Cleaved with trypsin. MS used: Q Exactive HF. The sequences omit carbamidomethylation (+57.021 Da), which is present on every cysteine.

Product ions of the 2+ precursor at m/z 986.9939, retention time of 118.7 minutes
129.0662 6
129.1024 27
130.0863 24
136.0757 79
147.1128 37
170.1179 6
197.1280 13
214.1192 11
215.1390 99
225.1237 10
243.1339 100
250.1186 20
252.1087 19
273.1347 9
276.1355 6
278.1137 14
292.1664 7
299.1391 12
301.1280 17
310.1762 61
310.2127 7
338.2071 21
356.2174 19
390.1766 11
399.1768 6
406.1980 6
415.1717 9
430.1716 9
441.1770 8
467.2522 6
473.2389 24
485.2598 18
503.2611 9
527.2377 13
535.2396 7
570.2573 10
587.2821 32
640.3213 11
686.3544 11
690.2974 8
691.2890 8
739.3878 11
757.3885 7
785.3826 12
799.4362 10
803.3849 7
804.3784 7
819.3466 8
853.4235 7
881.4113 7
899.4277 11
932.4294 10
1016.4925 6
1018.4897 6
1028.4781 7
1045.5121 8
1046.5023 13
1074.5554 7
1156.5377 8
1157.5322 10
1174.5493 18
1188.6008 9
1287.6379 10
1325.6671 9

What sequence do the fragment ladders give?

Precursor record: m/z 986.9939 | charge 2+ | neutral mass 1971.973 Da.

y series, read from the C-terminus, starting from water plus a proton (19.018):
y1 147.1128: +128.0950 = K
y2 310.1762: +163.0634 = Y
y3 473.2389: +163.0627 = Y
y4 587.2821: +114.0432 = N
y5 686.3544: +99.0723 = V
y6 799.4362: +113.0818 = L/I
y8 1074.5554: +275.1192 = maybe F + Q, or K + M(+15.99); order not shown
y9 1188.6008: +114.0454 = N
y10 1325.6671: +137.0663 = H
MH+ minus the last y ion: 647.31 = a stretch that the mass alone does not identify

Start at 1.007 (a proton) and follow the b series from the N-terminus:
b2 243.1339: +242.1266 = maybe E + L/I, or K + N; order not shown
b3 356.2174: +113.0835 = L/I
b4 485.2598: +129.0424 = E
b6 785.3826: +300.1228 = maybe H + Y, or N + W; order not shown
b7 899.4277: +114.0451 = N
b8 1046.5023: +147.0746 = F
b9 1174.5493: +128.0470 = Q
b10 1287.6379: +113.0886 = L/I

b 485.2598 plus y 1325.6671 differs from the neutral mass plus two protons by 163.06 = Y

The steps fix <242.1266>LEYHNFQLVNYYK, where a mass stands for residues that they leave open. Any L could be I.

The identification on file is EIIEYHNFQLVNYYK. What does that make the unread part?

The gap of 242.1266 is EI, calculated 242.127.
The whole peptide comes to 1971.973 Da, against 1971.973 measured.

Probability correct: 99%
Marked peaks: 147.1128 (y1 +K) | 310.1762 (y2 +Y) | 473.2389 (y3 +Y) | 587.2821 (y4 +N) | 686.3544 (y5 +V) | 799.4362 (y6 +L) | 1074.5554 (y8 +FQ) | 1188.6008 (y9 +N) | 1325.6671 (y10 +H) | 243.1339 (b2 +EI) | 356.2174 (b3 +I) | 485.2598 (b4 +E) | 785.3826 (b6 +YH) | 899.4277 (b7 +N) | 1046.5023 (b8 +F) | 1174.5493 (b9 +Q) | 1287.6379 (b10 +L) | 129.1024 (y1-H2O) | 130.0863 (y1-NH3) | 292.1664 (y2-H2O) | 570.2573 (y4-NH3) | 225.1237 (b2-H2O) | 338.2071 (b3-H2O) | 467.2522 (b4-H2O) | 881.4113 (b7-H2O) | 1028.4781 (b8-H2O) | 1156.5377 (b9-H2O) | 1157.5322 (b9-NH3) | 215.1390 (a2) | 757.3885 (a6) | 214.1192 (int VN) | 250.1186 (int NY-CO) | 252.1087 (int HN) | 273.1347 (int YH-CO) | 276.1355 (int FQ) | 278.1137 (int NY) | 301.1280 (int YH) | 390.1766 (int NFQ) | 399.1768 (int HNF) | 406.1980 (int IEY) | 415.1717 (int YHN) | 430.1716 (int EYH) | 441.1770 (int NYY) | 503.2611 (int NFQL) | 527.2377 (int HNFQ) | 136.0757 (imm. Y)